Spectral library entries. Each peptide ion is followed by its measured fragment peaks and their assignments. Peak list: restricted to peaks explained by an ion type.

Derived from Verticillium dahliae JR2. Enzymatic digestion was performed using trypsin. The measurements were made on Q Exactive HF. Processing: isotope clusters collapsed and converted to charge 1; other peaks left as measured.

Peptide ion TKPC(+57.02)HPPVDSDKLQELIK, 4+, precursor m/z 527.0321
147.113 / 18 y1; 187.144 / 6 y3++; 195.112 / 3 int. PP; 212.139 / 9 b2-H2O
230.094 / 8 int. PC(+57.02)-CO; 230.150 / 13 b2; 235.117 / 4 b4-H2O++; 242.149 / 4 int. LQ
258.089 / 15 int. PC(+57.02); 260.197 / 8 y2; 298.096 / 7 int. C(+57.02)H; 304.140 / 11 b5-NH3++
371.192 / 5 int. LQE; 373.278 / 5 y3; 395.149 / 22 int. PC(+57.02)H; 409.208 / 7 int. PPVD
502.321 / 5 y4; 611.268 / 6 int. PPVDSD; 630.388 / 10 y5; 732.405 / 4 y13-H2O++
743.466 / 13 y6; 871.556 / 3 y7; 1073.616 / 6 y9; 1188.643 / 7 y10
1384.771 / 20 y12; 1481.820 / 100 y13; 1618.876 / 6 y14; 1875.964 / 27 y16
P(correct): 0.99

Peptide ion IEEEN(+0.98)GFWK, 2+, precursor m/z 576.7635
84.045 / 4 immonium E-H2O; 84.081 / 3 immonium K-NH3; 86.097 / 100 immonium L/I; 102.055 / 9 immonium E
120.081 / 8 immonium F; 129.103 / 6 y1-H2O; 147.113 / 9 y1; 159.091 / 10 immonium W
215.139 / 64 a2; 241.082 / 9 int. EE-H2O; 243.134 / 36 b2; 259.092 / 2 int. EE
320.124 / 2 int. N(+0.98)GF; 333.192 / 23 y2; 480.261 / 2 y3; 537.282 / 22 y4
652.307 / 22 y5; 763.343 / 4 y6-H2O; 781.346 / 9 y6; 892.381 / 11 y7-H2O
910.391 / 25 y7; 1021.418 / 3 y8-H2O; 1039.435 / 22 y8
P(correct): 0.99

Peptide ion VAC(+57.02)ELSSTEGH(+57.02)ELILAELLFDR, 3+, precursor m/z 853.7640
201.123 / 3 int. LS; 232.074 / 9 int. AC(+57.02); 262.084 / 10 int. C(+57.02)E-CO; 290.081 / 36 int. C(+57.02)E
290.142 / 3 y2; 331.144 / 22 b3; 361.118 / 10 int. AC(+57.02)E; 403.164 / 12 int. C(+57.02)EL
437.214 / 15 y3; 460.186 / 15 b4; 474.201 / 8 int. AC(+57.02)EL; 550.299 / 11 y4
573.267 / 6 b5; 663.387 / 13 y5; 679.287 / 3 b12++; 763.416 / 7 y12++
863.467 / 36 y7; 950.492 / 18 y16++; 976.547 / 52 y8; 1089.635 / 17 y9
1106.083 / 3 y19-H2O++; 1106.553 / 7 y19-NH3++; 1202.722 / 15 y10; 1331.763 / 15 y11
1525.828 / 3 y12; 1582.853 / 22 y13; 1812.935 / 14 y15; 1987.013 / 100 y17
2100.097 / 75 y18; 2229.132 / 37 y19; 2389.161 / 23 y20; 2460.193 / 6 y21
P(correct): 0.85

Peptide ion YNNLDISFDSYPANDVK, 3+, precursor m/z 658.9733
136.076 / 49 immonium Y; 141.102 / 3 int. PA-CO; 147.113 / 6 y1; 169.097 / 4 int. PA
200.140 / 4 int. NL-CO; 201.124 / 11 int. IS; 207.113 / 12 int. SF-CO; 228.134 / 5 int. NL
229.093 / 2 int. NN; 229.118 / 2 int. LD; 235.108 / 6 int. SF; 246.182 / 14 y2
263.102 / 7 int. FD; 278.114 / 9 b2; 283.141 / 6 int. PAN; 301.113 / 4 int. AND
332.125 / 3 int. SFD-H2O; 343.159 / 2 int. NLD; 350.134 / 8 int. SFD; 361.208 / 2 y3
392.158 / 7 b3; 398.167 / 35 int. PAND; 457.203 / 4 int. NNLD; 475.248 / 5 y4
477.243 / 2 a4; 497.233 / 10 int. PANDV; 505.238 / 4 b4; 546.287 / 8 y5
603.239 / 4 b5-NH3; 620.267 / 8 b5; 626.316 / 2 y6-NH3; 643.342 / 100 y6
716.323 / 6 b6-NH3; 733.347 / 7 b6; 802.371 / 1 b7-H2O; 806.404 / 6 y7
893.438 / 9 y8; 1008.464 / 8 y9
P(correct): 0.99

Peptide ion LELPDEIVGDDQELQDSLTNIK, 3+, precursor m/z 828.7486
213.087 / 11 int. PD; 215.139 / 40 a2; 216.098 / 20 int. TN; 242.150 / 8 int. LQ
243.134 / 94 b2; 244.092 / 8 int. DQ; 260.196 / 9 y2; 342.130 / 63 int. PDE
356.220 / 10 b3; 374.240 / 29 y3; 387.152 / 7 int. VGDD; 416.141 / 7 int. GDDQ
444.209 / 6 int. LQDS; 455.215 / 61 int. ELPD; 458.258 / 7 y4-NH3; 475.289 / 47 y4
540.299 / 8 a5; 554.284 / 20 int. PDEIV; 568.294 / 33 b5; 588.370 / 12 y5
675.410 / 39 y6; 679.323 / 11 b6-H2O; 697.341 / 42 b6; 772.418 / 6 y7-H2O
790.429 / 100 y7; 792.420 / 10 b7-H2O; 810.422 / 13 b7; 901.461 / 41 y8-NH3
909.493 / 11 b8; 918.487 / 89 y8; 1031.578 / 59 y9
P(correct): 0.99